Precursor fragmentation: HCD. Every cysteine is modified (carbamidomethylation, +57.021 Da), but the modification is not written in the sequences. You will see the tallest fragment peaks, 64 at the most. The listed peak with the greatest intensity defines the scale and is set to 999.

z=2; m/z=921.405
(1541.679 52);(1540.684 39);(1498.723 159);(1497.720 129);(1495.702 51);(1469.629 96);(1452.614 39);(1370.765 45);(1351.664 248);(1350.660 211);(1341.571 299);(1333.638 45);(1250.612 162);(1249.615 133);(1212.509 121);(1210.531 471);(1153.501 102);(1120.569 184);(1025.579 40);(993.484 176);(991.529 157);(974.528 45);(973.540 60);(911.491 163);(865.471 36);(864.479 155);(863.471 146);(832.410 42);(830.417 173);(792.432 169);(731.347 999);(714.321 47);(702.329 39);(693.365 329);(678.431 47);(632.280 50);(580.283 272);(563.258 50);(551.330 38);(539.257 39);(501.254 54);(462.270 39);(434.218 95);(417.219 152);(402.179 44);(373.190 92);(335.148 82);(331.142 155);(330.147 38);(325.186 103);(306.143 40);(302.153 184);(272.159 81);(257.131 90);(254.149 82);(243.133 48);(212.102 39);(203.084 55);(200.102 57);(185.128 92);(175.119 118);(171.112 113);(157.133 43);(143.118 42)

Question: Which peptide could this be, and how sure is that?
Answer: AVMAQMGCYVPAEVCR 90%

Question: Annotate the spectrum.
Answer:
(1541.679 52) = y13+i;(1540.684 39) = y13;(1498.723 159) = ?;(1497.720 129) = ?;(1495.702 51) = ?;(1469.629 96) = y12;(1452.614 39) = y12-NH3;(1370.765 45) = ?;(1351.664 248) = ?;(1350.660 211) = ?;(1341.571 299) = y11;(1333.638 45) = ?;(1250.612 162) = ?;(1249.615 133) = ?;(1212.509 121) = ?;(1210.531 471) = y10;(1153.501 102) = y9;(1120.569 184) = ?;(1025.579 40) = ?;(993.484 176) = y8;(991.529 157) = ?;(974.528 45) = ?;(973.540 60) = ?;(911.491 163) = ?;(865.471 36) = ?;(864.479 155) = ?;(863.471 146) = ?;(832.410 42) = ?;(830.417 173) = y7;(792.432 169) = ?;(731.347 999) = y6;(714.321 47) = y6-NH3;(702.329 39) = ?;(693.365 329) = ?;(678.431 47) = ?;(632.280 50) = b6;(580.283 272) = ?;(563.258 50) = y4;(551.330 38) = ?;(539.257 39) = ?;(501.254 54) = b5;(462.270 39) = ?;(434.218 95) = y3;(417.219 152) = ?;(402.179 44) = ?;(373.190 92) = b4;(335.148 82) = y2;(331.142 155) = int MAQ;(330.147 38) = ?;(325.186 103) = ?;(306.143 40) = ?;(302.153 184) = b3;(272.159 81) = ?;(257.131 90) = ?;(254.149 82) = ?;(243.133 48) = ?;(212.102 39) = ?;(203.084 55) = int MA;(200.102 57) = int AQ;(185.128 92) = ?;(175.119 118) = y1;(171.112 113) = b2;(157.133 43) = ?;(143.118 42) = a2

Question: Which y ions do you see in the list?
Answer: y1, y2, y3, y4, y6, y7, y8, y9, y10, y11, y12 and y13.

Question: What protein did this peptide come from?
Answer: DNA mismatch repair protein Msh6 (MSH6, P52701), residues 1151 to 1166.

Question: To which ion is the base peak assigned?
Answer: That peak, m/z 731.347, is y6: the last 6 residues (PAEVCR), charge 1+.